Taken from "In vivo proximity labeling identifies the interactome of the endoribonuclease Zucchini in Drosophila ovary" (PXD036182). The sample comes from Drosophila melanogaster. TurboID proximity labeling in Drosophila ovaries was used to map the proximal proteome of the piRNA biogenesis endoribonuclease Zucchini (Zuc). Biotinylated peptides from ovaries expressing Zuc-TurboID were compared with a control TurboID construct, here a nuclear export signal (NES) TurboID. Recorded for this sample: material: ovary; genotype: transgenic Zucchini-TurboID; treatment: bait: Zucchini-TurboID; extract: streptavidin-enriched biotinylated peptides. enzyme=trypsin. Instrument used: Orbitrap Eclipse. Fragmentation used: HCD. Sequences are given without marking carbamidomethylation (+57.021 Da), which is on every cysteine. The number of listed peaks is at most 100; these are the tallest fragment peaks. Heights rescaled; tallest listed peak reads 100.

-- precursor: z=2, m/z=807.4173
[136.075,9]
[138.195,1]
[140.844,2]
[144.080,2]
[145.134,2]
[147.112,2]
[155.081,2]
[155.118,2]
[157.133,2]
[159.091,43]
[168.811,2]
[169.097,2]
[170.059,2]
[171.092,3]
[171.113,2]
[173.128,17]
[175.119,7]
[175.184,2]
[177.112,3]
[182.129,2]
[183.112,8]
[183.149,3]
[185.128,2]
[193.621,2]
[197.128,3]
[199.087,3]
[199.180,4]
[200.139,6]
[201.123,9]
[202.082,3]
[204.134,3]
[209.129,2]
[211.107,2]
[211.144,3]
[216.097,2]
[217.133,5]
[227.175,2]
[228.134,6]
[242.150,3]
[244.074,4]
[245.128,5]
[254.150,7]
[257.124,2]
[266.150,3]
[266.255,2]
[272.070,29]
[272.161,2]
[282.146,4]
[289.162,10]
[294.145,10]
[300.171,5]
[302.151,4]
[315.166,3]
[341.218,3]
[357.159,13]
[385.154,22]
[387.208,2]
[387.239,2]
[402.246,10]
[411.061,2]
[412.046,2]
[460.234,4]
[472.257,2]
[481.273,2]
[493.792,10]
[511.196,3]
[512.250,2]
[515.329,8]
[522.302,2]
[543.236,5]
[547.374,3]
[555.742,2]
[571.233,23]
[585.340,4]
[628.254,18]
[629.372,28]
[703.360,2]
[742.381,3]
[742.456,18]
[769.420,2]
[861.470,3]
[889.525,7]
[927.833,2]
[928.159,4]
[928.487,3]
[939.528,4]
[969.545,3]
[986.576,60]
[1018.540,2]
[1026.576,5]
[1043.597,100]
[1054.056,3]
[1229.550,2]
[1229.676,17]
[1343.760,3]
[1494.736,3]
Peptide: (-17.03)-QCIWGPFLNLLNR
How sure: confident, 99%
Lower-ranked matches: nothing close
PTMs: cyclisation to pyroglutamate on the N-terminus
Explained intensity: 72%
Bonds covered: 11 of 12
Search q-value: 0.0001
Peak annotations: 155.081 [int GP], 159.091 [imm(W)], 175.119 [y1], 199.180 [int LL-CO], 200.139 [int LN-CO], 217.133 [int PF-CO], 227.175 [int LL], 228.134 [int LN], 244.074 [a2], 245.128 [int PF], 272.070 [b2], 289.162 [y2], 300.171 [int IW], 302.151 [int GPF], 341.218 [int LNL], 357.159 [a3], 385.154 [b3], 402.246 [y3], 472.257 [int PFLN], 493.792 [y8(2+)], 515.329 [y4], 522.302 [y9(2+)], 543.236 [a4], 571.233 [b4], 585.340 [int PFLNL], 628.254 [b5], 629.372 [y5], 742.456 [y6], 889.525 [y7], 969.545 [y8-NH3], 986.576 [y8], 1026.576 [y9-NH3], 1043.597 [y9], 1229.676 [y10]